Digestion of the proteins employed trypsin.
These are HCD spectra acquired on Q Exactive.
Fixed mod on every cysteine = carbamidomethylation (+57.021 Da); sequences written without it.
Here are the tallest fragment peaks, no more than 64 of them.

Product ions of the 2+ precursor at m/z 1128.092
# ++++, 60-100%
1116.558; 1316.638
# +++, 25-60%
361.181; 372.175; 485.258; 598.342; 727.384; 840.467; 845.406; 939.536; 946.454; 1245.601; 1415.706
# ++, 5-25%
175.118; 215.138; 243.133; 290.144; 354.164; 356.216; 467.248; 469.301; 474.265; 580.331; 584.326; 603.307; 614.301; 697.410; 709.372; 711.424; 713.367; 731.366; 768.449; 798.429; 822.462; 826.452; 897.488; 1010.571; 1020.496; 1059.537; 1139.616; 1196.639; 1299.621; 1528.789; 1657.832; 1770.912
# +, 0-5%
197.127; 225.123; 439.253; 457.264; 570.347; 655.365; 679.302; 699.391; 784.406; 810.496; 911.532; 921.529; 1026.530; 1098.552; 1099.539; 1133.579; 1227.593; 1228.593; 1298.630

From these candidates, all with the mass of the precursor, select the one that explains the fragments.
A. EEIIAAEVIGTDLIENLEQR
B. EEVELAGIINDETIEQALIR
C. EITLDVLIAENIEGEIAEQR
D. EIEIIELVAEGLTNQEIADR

Choice D (EIEIIELVAEGLTNQEIADR). b and y ion matches: 4 for A, 1 for B, 3 for C and 26 for D.

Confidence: almost certain, 99%
Fragment matches: y12 1316.638, y10 1116.558, y11 1245.601, b6 727.384, y8 946.454, y13 1415.706, b4 485.258, b7 840.467, b3 372.175, y3 361.181, b8 939.536, y7 845.406, b5 598.342, y15 1657.832, y9 1059.537, y14 1528.789, y1 175.118, b9 1010.571, y4 474.265, IEI internal 356.216, y11-H2O 2+ 614.301, b2 243.133, b4-H2O 467.248, y16 1770.912, b6-H2O 709.372, y2 290.144, y5 603.307, y6 731.366, b5-H2O 580.331, b3-H2O 354.164, y12-NH3 1299.621, b11 1196.639, b10 1139.616, IEII internal 469.301, b7-H2O 822.462, a2 215.138, a6 699.391, y11-H2O isotope 1228.593, y11-H2O 1227.593, y10-NH3 1099.539, b2-H2O 225.123, a5 570.347, a4 457.264, y12-H2O 1298.630, b8-H2O 921.529, y10-H2O 1098.552